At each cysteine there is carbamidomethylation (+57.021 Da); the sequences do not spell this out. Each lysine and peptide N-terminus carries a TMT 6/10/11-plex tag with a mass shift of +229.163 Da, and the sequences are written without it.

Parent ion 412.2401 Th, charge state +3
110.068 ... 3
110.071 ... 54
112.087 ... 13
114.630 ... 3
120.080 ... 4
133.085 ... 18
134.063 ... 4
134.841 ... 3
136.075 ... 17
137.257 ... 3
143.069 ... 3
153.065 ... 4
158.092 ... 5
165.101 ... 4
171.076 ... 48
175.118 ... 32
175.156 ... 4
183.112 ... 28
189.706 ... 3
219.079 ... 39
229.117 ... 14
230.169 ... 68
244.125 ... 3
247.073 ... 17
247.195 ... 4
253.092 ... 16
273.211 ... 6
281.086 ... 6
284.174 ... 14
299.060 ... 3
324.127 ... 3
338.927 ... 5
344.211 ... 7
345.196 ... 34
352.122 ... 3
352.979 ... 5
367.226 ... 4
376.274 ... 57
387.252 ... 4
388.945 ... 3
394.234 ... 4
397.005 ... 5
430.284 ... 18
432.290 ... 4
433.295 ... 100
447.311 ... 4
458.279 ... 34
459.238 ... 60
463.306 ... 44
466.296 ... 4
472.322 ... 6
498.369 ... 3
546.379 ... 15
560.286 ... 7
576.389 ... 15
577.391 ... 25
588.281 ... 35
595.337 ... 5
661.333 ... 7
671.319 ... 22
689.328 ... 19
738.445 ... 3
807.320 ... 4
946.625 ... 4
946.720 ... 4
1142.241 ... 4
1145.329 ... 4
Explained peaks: 230.17: cleaved tag; 344.21: b1; 376.27: y1; 433.30: y2; 459.24: b2; 546.38: y3; 560.29: a3; 588.28: b3; 661.33: a4; 671.32: b4-H2O; 689.33: b4
Top candidate: NDETLGK (very high, 98%)
Theoretical neutral mass: 1233.6971 Da
From protein: TRAF3-interacting protein 1 (CHLRE_11g467739v5, A8JBY2)
Location: 495-501
Residues the ladder does not order: none

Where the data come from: The sample under study is from Chlamydomonas reinhardtii. Recorded for this sample: method: TMT 6-plex, Q Exactive Plus. Digest: trypsin. Fragmentation technique: HCD.